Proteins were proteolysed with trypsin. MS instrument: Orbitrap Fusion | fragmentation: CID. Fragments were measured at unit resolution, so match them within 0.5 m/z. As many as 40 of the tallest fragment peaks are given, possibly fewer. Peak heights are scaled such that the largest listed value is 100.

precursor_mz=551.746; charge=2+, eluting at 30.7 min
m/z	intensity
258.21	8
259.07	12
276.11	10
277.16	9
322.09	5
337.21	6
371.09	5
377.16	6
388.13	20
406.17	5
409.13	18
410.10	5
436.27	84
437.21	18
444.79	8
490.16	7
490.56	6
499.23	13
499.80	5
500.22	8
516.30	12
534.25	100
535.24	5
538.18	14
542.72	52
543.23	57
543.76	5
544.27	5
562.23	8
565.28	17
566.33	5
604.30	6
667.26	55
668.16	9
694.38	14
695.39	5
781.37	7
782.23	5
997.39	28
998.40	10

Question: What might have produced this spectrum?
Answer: APPAVEESSES, probability 0.99

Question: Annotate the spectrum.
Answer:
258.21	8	unassigned
259.07	12	unassigned
276.11	10	unassigned
277.16	9	unassigned
322.09	5	y3
337.21	6	b4
371.09	5	unassigned
377.16	6	unassigned
388.13	20	unassigned
406.17	5	unassigned
409.13	18	y4
410.10	5	y4 iso1
436.27	84	b5
437.21	18	b5 iso1
444.79	8	unassigned
490.16	7	unassigned
490.56	6	unassigned
499.23	13	unassigned
499.80	5	unassigned
500.22	8	unassigned
516.30	12	unassigned
534.25	100	unassigned
535.24	5	unassigned
538.18	14	y5
542.72	52	unassigned
543.23	57	precursor-H2O^2
543.76	5	unassigned
544.27	5	unassigned
562.23	8	unassigned
565.28	17	b6
566.33	5	b6 iso1
604.30	6	unassigned
667.26	55	y6
668.16	9	y6 iso1
694.38	14	b7
695.39	5	b7 iso1
781.37	7	b8
782.23	5	unassigned
997.39	28	b10
998.40	10	b10 iso1

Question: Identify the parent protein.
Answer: RRM domain-containing protein (AB1Y20_011505, A0AB34IIF3), residues 201 to 211.

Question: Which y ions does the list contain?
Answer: y3, y4, y5 and y6.

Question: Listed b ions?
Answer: b4, b5, b6, b7, b8 and b10.

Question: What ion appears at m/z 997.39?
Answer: For m/z 997.39, the assignment is b10: the first 10 residues (APPAVEESSE), charge 1+.